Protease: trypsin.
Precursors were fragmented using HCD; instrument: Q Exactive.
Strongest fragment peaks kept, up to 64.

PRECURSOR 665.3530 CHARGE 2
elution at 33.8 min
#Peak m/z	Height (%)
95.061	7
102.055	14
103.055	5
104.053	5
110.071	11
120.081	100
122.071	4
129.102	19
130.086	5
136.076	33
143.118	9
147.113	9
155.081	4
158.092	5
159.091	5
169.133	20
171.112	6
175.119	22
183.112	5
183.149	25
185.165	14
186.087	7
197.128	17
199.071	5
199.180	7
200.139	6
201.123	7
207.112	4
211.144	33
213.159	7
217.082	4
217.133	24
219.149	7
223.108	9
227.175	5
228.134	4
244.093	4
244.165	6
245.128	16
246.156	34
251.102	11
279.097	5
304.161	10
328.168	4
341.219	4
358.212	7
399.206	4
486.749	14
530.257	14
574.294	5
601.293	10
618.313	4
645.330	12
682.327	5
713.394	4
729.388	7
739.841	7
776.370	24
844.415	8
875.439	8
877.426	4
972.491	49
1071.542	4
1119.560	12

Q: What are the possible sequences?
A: LPFPVMAVNDAR
ID confidence: 99%
Alternatives: -

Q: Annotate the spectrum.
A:
104.053: immonium M
120.081: immonium F
143.118: internal-AV-CO
158.092: y1-NH3
169.133: internal-PV-CO
171.112: internal-AV
175.119: y1
183.149: a2
197.128: internal-PV
211.144: b2
217.133: internal-PF-CO
245.128: internal-PF
246.156: y2
328.168: internal-PVM
358.212: b3
399.206: internal-PVMA
486.749: y9++
574.294: y5
645.330: y6
776.370: y7
875.439: y8
972.491: y9
1119.560: y10